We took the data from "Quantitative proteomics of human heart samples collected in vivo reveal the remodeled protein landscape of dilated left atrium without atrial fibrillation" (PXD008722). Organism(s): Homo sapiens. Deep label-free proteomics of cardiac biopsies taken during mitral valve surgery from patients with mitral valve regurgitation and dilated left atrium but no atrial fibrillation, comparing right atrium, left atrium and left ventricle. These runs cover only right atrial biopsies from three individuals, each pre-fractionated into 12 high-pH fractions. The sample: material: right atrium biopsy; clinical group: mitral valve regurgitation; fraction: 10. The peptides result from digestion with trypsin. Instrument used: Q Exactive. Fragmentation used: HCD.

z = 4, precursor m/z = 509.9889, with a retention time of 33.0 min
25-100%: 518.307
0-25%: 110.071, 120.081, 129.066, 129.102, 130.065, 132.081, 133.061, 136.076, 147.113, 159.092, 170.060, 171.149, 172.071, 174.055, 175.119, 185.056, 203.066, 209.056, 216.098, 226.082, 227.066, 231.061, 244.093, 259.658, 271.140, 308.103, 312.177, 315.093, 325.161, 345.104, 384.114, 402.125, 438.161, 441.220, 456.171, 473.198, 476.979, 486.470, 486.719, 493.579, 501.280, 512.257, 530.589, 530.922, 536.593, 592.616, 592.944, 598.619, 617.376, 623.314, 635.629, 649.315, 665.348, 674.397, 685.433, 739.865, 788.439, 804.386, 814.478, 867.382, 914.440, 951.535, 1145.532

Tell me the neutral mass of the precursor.
A neutral mass of 2035.926 Da follows from (m/z − 1.00728) × 4.

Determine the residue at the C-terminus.
That is arginine (R).

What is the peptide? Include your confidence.
DQWEDRIQVW[+31.9898]HAEHR (prob. 90%)

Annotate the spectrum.
175.119 [y1+], 312.177 [y2+], 441.220 [y3+], 512.257 [y4+], 649.315 [y5+], 325.161 [y5++], 867.382 [y6+], 739.865 [y11++], 493.579 [y11+++], 804.386 [y12++], 536.593 [y12+++], 598.619 [y13+++], 244.093 [b2+], 226.082 [b2-H2O+], 227.066 [b2-NH3+], 216.098 [a2+], 110.071 [imm. H], 159.092 [imm. W]

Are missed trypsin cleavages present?
1 in total, after R6.

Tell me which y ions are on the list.
y1, y2, y3, y4, y5, y6, y11, y12 and y13.